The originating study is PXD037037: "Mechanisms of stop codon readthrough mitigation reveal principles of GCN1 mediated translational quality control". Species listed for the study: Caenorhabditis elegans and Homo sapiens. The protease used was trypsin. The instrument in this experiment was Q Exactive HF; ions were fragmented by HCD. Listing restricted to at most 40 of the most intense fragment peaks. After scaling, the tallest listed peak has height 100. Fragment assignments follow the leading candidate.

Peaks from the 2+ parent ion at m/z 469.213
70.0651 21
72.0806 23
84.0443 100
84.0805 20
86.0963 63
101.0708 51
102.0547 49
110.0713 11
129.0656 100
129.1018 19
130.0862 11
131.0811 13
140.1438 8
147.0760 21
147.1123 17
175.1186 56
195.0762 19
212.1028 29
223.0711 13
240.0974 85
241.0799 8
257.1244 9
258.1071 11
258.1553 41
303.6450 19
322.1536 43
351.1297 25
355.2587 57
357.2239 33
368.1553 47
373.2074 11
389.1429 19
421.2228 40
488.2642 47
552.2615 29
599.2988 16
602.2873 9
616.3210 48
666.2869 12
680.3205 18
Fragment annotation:
175.1186  y1
322.1536  y2
421.2228  y3
552.2615  y4
680.3205  y5
258.1071  b2
258.1553  y2-CH4SO
357.2239  y3-CH4SO
488.2642  y4-CH4SO
616.3210  y5-CH4SO
240.0974  b2-H2O
241.0799  b2-NH3
368.1553  b3-H2O
102.0547  a1
72.0806  imm V
84.0443  imm E-H2O
101.0708  imm Q
Best hit: EQQMVM(+15.99)R
Est. probability: 99%
Could also be: none
Modified residues: oxidation on M6
Chemical formula: C36H64N12O13S2
Calculated mass: 936.4157 Da
Share of listed intensity explained: 57%
Observed mass: 936.411 Da